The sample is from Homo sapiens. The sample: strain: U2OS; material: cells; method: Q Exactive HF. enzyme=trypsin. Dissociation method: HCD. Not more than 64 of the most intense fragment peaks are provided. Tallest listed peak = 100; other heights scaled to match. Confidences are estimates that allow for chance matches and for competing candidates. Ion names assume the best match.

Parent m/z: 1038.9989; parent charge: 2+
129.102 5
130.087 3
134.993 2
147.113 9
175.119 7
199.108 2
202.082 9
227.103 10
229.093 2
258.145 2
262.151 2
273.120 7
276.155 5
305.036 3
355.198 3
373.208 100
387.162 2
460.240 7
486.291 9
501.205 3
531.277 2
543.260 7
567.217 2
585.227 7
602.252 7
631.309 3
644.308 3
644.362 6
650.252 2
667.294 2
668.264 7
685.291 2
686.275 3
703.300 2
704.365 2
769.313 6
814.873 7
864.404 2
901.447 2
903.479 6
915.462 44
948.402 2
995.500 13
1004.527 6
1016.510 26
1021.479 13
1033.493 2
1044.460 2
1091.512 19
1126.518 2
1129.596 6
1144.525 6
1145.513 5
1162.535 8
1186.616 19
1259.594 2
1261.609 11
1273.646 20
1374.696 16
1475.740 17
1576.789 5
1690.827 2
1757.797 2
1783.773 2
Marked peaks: 147.113: y(1) | 276.155: y(2) | 373.208: y(3) | 486.291: y(4) | 704.365: y(6) | 915.462: y(8) | 1016.510: y(9) | 1129.596: y(10) | 1186.616: y(11) | 1273.646: y(12) | 1374.696: y(13) | 1475.740: y(14) | 1576.789: y(15) | 1690.827: y(16) | 202.082: b(2) | 273.120: b(3) | 387.162: b(4) | 501.205: b(5) | 602.252: b(6) | 703.300: b(7) | 948.402: b(10) | 1162.535: b(12) | 1259.594: b(13) | 129.102: y(1)-18 | 130.087: y(1)-17 | 258.145: y(2)-18 | 355.198: y(3)-18 | 585.227: b(6)-17 | 685.291: b(7)-18 | 686.275: b(7)-17 | 1044.460: b(11)-17 | 1144.525: b(12)-18 | 1145.513: b(12)-17 | 199.108: internal TP | 227.103: internal PE | 229.093: internal NN | 543.260: internal PNSMI
Best candidate: NSANNTTTSGLTPNSMIPEK [firm]
PTMs: none; Molecular formula: C84H141N25O34S; Calculated mass: 2075.9793 Da; Precursor mass error: +1.9 ppm